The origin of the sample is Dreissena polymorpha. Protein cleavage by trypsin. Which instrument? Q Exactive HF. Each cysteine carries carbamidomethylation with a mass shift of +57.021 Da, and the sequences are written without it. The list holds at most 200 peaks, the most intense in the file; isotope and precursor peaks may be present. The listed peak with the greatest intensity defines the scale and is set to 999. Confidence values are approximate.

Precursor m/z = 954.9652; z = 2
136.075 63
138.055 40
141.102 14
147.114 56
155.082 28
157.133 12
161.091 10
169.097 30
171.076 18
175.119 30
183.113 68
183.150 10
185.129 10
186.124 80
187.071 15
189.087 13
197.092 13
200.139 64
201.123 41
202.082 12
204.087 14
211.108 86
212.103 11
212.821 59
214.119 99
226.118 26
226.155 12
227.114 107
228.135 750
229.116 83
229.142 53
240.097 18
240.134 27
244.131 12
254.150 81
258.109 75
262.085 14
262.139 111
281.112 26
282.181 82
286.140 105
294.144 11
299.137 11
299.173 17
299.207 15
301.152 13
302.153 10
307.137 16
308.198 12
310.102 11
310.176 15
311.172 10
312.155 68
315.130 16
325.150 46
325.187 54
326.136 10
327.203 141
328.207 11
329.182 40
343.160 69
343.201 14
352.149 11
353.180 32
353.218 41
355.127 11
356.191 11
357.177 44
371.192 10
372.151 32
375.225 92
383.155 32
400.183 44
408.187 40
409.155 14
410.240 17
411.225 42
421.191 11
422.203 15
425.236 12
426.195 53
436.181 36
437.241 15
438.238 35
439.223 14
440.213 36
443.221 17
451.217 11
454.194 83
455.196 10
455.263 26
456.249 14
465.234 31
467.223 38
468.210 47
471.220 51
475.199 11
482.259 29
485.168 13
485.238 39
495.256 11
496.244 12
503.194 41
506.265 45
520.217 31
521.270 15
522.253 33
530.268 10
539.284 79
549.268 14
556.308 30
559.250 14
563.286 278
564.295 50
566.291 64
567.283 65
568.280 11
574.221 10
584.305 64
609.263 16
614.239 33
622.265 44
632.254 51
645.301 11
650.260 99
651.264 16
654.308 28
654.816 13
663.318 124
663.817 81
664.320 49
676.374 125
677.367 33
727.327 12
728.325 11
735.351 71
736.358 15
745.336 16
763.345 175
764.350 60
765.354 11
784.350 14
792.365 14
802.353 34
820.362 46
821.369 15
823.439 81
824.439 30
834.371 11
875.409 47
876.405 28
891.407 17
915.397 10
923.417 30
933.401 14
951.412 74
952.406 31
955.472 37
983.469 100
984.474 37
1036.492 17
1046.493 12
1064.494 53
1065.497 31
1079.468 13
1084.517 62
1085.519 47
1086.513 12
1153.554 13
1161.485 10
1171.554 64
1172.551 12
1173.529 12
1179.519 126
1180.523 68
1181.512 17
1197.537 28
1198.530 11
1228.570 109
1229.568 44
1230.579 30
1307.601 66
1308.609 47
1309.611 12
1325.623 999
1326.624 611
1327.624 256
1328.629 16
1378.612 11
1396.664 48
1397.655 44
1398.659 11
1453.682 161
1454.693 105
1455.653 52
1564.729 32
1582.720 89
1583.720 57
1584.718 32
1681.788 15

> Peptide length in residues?
18 residues long.

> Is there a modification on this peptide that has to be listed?
No.

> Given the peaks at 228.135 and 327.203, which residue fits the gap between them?
The observed gap, 99.068, agrees with the residue mass of valine (V), 99.068.

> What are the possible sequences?
LNVEGAPGSTCFIGMLDK (0.99)

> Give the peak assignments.
141.102 [int AP-CO] | 147.114 [y1] | 155.082 [int PG] | 161.091 [int ST-CO] | 169.097 [int AP] | 171.076 [int ST-H2O] | 186.124 [int NV-CO] | 187.071 [int EG] | 189.087 [int ST] | 200.139 [a2] | 211.108 [b2-NH3] | 214.119 [int NV] | 226.118 [int GAP] | 228.135 [b2] | 240.097 [int EGA-H2O] | 244.131 [y2-H2O] | 258.109 [int EGA] | 262.085 [int TC] | 262.139 [y2] | 286.140 [int VEG] | 299.207 [a3] | 302.153 [int IGM] | 310.176 [b3-NH3] | 325.150 [int NVE-H2O] | 327.203 [b3] | 328.207 [b3 M+1] | 343.160 [int NVE] | 357.177 [int VEGA] | 375.225 [y3] | 400.183 [int NVEG] | 409.155 [int TCF] | 421.191 [int CFI] | 438.238 [b4-H2O] | 439.223 [b4-NH3] | 456.249 [b4] | 495.256 [b5-H2O] | 496.244 [b5-NH3] | 503.194 [int PGSTC] | 506.265 [y4] | 556.308 [a6] | 563.286 [y5] | 564.295 [y5 M+1] | 566.291 [b6-H2O] | 567.283 [b6-NH3] | 584.305 [b6] | 650.260 [int PGSTCF] | 651.264 [int PGSTCF M+1] | 654.308 [y12-H2O++] | 654.816 [y12-H2O++ M+1] | 663.318 [y12++] | 663.817 [y12++ M+1] | 664.320 [y12++ M+2] | 676.374 [y6] | 823.439 [y7] | 824.439 [y7 M+1] | 983.469 [y8] | 984.474 [y8 M+1] | 1084.517 [y9] | 1085.519 [y9 M+1] | 1171.554 [y10] | 1172.551 [y10 M+1] | 1228.570 [y11] | 1229.568 [y11 M+1] | 1230.579 [y11 M+2] | 1325.623 [y12] | 1326.624 [y12 M+1] | 1327.624 [y12 M+2] | 1328.629 [y12 M+3] | 1396.664 [y13] | 1397.655 [y13 M+1] | 1398.659 [y13 M+2] | 1453.682 [y14] | 1454.693 [y14 M+1] | 1564.729 [y15-H2O] | 1582.720 [y15] | 1583.720 [y15 M+1] | 1584.718 [y15 M+2] | 1681.788 [y16]

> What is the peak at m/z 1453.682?
The ion at m/z 1453.682 is y14, corresponding to the last 14 residues (GAPGSTCFIGMLDK), charge 1+.